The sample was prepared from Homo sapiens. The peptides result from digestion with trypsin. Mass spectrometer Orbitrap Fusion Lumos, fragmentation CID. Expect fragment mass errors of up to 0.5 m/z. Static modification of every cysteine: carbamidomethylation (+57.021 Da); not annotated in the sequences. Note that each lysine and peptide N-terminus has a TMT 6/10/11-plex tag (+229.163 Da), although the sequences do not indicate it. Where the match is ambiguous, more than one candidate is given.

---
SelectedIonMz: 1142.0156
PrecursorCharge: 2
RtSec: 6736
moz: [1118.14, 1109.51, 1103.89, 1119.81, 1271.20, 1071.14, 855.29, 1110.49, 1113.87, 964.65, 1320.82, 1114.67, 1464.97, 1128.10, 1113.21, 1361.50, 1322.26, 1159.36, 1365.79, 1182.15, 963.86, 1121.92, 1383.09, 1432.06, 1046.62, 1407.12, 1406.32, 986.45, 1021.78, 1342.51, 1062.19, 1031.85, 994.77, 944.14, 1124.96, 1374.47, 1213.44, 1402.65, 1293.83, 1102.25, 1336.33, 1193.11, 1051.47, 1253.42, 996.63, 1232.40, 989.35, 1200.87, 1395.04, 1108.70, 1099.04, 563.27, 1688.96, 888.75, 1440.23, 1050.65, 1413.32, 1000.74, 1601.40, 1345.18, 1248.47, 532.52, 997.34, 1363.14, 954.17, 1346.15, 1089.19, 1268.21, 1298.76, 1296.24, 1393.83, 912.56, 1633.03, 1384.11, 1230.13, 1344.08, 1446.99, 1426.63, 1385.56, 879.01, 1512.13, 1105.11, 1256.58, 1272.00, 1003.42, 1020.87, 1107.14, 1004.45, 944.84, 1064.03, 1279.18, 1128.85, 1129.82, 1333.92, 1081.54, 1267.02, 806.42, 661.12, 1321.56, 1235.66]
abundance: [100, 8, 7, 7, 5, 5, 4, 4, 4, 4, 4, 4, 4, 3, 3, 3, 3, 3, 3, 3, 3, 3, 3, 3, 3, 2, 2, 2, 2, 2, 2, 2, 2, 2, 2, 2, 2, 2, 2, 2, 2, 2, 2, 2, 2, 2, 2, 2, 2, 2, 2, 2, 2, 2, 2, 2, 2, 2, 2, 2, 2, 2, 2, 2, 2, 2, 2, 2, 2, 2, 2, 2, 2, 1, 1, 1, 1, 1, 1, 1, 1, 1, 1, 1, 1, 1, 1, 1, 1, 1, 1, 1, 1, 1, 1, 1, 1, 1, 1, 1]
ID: none found